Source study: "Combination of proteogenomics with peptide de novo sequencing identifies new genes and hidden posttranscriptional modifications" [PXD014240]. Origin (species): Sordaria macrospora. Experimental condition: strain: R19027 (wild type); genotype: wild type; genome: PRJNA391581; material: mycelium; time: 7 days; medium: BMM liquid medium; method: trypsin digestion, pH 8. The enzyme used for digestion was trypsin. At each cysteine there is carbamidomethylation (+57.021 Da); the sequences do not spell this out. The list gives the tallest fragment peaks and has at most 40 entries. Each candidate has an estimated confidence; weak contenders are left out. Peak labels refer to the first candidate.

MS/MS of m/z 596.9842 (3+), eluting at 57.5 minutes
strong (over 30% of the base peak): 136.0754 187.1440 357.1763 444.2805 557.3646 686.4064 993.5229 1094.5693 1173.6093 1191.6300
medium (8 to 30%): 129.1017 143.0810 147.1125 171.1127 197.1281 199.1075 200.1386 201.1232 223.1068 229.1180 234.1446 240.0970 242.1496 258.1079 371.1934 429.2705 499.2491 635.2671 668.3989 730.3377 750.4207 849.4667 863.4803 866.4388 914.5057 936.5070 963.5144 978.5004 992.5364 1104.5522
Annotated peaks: 444.2805 (y(4)+), 136.0754 (immonium Y), 1173.6093 (y(11)-H2O+), 686.4064 (y(6)+), 557.3646 (y(5)+), 993.5229 (y(9)+), 1191.6300 (y(11)+), 357.1763 (VEQ internal), 1094.5693 (y(10)+), 234.1446 (y(2)+), 849.4667 (y(7)+), 258.1079 (EQ internal), 499.2491 (b(5)+), 143.0810 (b(2)+), 242.1496 (b(3)+), 171.1127 (AV internal), 229.1180 (VE internal), 240.0970 (EQ-H2O internal), 197.1281 (VP internal), 936.5070 (y(8)+), 201.1232 (LS internal), 371.1934 (b(4)+), 199.1075 (PT internal), 635.2671 (PTGSYE internal), 147.1125 (y(1)+), 668.3989 (y(6)-H2O+), 129.1017 (y(1)-H2O+)
Best candidate: AAVEQVPTGSYELPLSK (99%)
Modifications: none | Chemical formula: C80H129N19O27 | Theoretical neutral mass: 1787.9305 Da | Error: +0.1 ppm | Matched intensity: 77% | Bond coverage: 14 of 16 | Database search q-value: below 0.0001 | Source protein: 3-methyl-2-oxobutanoate dehydrogenase (2-methylpropanoyl-transferring) (SMACR_06335, A0A8S9A0D9) | Measured neutral mass: 1787.931 Da